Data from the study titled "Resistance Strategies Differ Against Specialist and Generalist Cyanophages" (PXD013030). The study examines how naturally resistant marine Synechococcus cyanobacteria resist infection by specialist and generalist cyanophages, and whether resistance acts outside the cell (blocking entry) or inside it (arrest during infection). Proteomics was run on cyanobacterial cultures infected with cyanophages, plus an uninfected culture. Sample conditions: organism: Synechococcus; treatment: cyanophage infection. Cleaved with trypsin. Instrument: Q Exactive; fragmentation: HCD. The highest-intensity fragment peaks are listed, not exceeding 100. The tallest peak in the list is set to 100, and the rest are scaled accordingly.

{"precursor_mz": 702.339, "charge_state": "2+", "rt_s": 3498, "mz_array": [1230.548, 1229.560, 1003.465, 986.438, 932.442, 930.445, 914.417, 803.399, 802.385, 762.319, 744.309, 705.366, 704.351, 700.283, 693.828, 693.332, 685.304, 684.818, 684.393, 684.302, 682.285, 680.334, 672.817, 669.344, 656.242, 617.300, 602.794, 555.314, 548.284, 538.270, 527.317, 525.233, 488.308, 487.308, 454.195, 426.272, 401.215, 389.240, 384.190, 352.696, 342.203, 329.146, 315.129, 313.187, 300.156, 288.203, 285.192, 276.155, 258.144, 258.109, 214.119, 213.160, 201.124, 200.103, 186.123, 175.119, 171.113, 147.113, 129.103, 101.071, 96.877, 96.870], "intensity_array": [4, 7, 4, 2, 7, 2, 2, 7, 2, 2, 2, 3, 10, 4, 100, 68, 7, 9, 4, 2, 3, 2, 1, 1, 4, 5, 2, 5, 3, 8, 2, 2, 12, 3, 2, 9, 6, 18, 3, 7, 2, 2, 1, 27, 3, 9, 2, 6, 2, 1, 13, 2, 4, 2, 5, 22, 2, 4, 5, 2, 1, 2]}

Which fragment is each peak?
a1: 101.071
y1: 175.119
b2: 200.103
int(EQ): 258.109
b3: 329.146
y5++: 352.696
y3-NH3: 384.190
y3: 401.215
y8++: 538.270
y4: 548.284
y9++: 602.794
b6-H2O: 682.285
precursor-H2O++: 693.332
precursor-NH3++: 693.828
y6-NH3: 802.385
y7-NH3: 930.445
b8-NH3: 986.438
b8: 1003.465
b10: 1229.560

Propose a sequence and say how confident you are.
1) QAEQQDRFPER [0.99]

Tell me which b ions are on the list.
b2, b3, b8 and b10.

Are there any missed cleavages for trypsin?
Yes, 1; the enzyme did not cut after R7.